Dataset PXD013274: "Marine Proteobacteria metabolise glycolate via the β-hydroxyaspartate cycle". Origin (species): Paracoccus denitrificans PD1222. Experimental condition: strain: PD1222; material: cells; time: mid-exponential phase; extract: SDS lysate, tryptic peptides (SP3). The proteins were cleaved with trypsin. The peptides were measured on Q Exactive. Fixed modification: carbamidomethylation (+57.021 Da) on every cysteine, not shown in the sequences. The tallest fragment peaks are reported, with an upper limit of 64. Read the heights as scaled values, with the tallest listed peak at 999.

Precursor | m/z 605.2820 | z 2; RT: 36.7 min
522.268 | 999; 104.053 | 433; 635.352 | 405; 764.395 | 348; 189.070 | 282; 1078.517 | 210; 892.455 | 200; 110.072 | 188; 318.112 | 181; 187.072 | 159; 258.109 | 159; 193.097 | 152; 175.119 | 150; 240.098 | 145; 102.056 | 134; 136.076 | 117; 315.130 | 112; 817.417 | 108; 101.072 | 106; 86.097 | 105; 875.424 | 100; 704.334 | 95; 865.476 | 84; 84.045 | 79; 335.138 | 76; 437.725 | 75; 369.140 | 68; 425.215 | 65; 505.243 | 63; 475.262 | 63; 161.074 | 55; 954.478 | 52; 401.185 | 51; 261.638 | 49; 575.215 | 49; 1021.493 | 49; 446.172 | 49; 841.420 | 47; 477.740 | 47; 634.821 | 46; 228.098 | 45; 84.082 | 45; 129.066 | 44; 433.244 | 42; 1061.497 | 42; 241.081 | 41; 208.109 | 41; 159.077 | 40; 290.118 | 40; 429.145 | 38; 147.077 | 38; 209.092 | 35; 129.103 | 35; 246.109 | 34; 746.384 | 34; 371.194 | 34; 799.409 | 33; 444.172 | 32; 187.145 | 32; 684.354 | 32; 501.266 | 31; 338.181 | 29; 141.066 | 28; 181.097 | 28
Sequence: MGEQELPSYR [near certain, 99%]
Modified residues: none | Precursor error: -0.1 ppm | Bond coverage: 9 of 9 | Protein match: Phospho-2-dehydro-3-deoxyheptonate aldolase (Pden_3934, A1B906) | Location: 145-154 | Taxon: Paracoccus denitrificans | Residues whose order the peaks leave open: none
Annotated peaks: 84.045 (imm. E-H2O), 86.097 (imm. L/I), 101.072 (imm. Q), 102.056 (imm. E), 104.053 (imm. M), 136.076 (imm. Y), 159.077 (internal-GE-CO), 161.074 (a2), 175.119 (y1), 187.072 (internal-GE), 189.070 (b2), 240.098 (internal-EQ-H2O), 258.109 (internal-EQ), 290.118 (a3), 315.130 (internal-GEQ), 318.112 (b3), 338.181 (y2), 371.194 (internal-QEL), 425.215 (y3), 429.145 (b4-NH3), 437.725 (y7-H2O 2+), 444.172 (internal-GEQE), 446.172 (b4), 505.243 (y4-NH3), 522.268 (y4), 575.215 (b5), 635.352 (y5), 746.384 (y6-H2O), 764.395 (y6), 875.424 (y7-NH3), 892.455 (y7), 1021.493 (y8), 1061.497 (y9-NH3), 1078.517 (y9)